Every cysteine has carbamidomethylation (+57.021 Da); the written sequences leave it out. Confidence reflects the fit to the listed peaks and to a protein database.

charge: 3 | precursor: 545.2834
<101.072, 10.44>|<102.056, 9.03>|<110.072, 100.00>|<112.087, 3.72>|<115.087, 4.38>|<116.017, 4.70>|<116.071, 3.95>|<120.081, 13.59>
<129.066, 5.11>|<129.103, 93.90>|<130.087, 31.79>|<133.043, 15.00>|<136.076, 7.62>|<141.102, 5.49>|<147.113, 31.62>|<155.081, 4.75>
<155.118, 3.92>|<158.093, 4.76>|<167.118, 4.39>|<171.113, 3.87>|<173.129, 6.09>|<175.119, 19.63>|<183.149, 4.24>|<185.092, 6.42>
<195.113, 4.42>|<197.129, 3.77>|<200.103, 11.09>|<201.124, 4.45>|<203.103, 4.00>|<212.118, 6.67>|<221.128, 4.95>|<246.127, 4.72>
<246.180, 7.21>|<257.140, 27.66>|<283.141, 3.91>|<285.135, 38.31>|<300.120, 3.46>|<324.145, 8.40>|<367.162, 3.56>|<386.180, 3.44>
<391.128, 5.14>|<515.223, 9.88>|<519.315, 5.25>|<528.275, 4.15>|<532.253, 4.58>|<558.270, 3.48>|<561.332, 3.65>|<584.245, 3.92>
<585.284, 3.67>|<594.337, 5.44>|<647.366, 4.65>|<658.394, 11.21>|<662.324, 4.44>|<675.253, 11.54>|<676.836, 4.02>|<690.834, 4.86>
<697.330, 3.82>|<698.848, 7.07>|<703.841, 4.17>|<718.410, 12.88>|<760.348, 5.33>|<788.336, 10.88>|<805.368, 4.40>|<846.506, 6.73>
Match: HFTECIKAQATTVK 0.99
Modifications: only the fixed ones | Formula: C71H116N20O22S | Monoisotopic mass: 1632.8294 Da | Bond coverage: 10 of 13 | Neutral mass: 1632.828 Da | Order not fixed by the main ion series: H1-F2, A10-T12
Labelled peaks: 147.11 is y1 | 246.18 is y2 | 519.32 is y5 | 647.37 is y6 | 718.41 is y7 | 846.51 is y8 | 285.14 is b2 | 386.18 is b3 | 515.22 is b4 | 675.25 is b5 | 788.34 is b6 | 558.27 is b9^2 | 129.10 is y1-H2O | 130.09 is y1-NH3 | 585.28 is b10-NH3^2 | 257.14 is a2 | 760.35 is a6 | 173.13 is int TV-CO | 185.09 is int TT-H2O | 200.10 is int AQ | 201.12 is int TV | 203.10 is int TT | 391.13 is int TEC | 101.07 is imm(Q) | 102.06 is imm(E) | 110.07 is imm(H) | 120.08 is imm(F) | 133.04 is imm(C(cam))

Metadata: The sample was taken from Homo sapiens. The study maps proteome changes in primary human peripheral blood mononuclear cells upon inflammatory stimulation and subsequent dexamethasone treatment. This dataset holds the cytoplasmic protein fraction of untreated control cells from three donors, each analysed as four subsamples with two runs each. Recorded for this sample: material: peripheral blood mononuclear cells; treatment: untreated control; extract: cytoplasmic proteins; method: LC-MS/MS, Q Exactive. The sample was digested using trypsin. Precursors were fragmented using HCD.